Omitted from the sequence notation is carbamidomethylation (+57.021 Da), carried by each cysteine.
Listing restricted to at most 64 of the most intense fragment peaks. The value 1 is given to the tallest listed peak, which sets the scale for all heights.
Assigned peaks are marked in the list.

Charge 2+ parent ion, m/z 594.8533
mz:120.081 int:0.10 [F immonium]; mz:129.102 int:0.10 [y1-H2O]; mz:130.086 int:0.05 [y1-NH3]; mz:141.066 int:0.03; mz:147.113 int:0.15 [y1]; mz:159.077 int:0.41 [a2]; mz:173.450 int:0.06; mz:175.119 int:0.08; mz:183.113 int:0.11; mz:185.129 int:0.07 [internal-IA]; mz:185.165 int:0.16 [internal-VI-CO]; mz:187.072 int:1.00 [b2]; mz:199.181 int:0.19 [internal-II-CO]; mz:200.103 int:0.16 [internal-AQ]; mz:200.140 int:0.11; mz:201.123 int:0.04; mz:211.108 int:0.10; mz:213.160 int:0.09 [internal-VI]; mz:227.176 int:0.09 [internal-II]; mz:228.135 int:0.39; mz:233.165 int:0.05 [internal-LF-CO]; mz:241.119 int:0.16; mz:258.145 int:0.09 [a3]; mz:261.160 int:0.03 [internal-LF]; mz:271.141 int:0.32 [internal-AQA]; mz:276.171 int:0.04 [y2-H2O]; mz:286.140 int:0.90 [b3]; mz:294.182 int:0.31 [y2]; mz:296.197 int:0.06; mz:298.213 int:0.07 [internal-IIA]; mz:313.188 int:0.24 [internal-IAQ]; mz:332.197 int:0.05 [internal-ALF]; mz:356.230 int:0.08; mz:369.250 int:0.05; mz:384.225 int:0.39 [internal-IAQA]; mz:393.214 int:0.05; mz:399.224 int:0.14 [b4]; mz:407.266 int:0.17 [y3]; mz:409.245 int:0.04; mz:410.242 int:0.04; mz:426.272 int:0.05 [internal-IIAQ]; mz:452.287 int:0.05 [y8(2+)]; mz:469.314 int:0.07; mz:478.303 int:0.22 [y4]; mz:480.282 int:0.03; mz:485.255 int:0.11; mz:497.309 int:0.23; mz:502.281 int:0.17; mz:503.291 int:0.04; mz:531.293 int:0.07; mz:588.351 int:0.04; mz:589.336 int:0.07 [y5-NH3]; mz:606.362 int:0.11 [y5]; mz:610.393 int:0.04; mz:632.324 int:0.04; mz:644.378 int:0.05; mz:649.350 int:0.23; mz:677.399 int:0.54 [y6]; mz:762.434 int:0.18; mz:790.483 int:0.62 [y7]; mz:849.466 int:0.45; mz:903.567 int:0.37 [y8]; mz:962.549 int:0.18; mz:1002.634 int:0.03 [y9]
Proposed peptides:
- DAVIIAQALFK: firm
Monoisotopic mass: 1187.6914 Da
Mass error: +0.5 ppm
Explained intensity: 69%
Bond coverage: 9 of 10
Protein's organism: Fusobacterium nucleatum
Order not shown by the fragments: D1-A2
Looks chimeric with: LNISIFPMVR, 2+, precursor 595.34. Ions: y1 175.12, b2 228.14, y4 502.28, y5 649.35, y6 762.43, y7 849.47, y8 962.55

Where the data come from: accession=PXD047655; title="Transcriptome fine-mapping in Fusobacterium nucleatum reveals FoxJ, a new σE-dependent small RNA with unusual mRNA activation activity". Taxonomy: Fusobacterium nucleatum subsp. nucleatum ATCC 23726. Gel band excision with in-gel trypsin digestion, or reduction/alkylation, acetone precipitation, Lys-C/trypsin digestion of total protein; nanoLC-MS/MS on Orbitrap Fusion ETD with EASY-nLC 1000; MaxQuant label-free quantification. The protease here was trypsin. Spectra were recorded on Orbitrap Fusion using HCD fragmentation.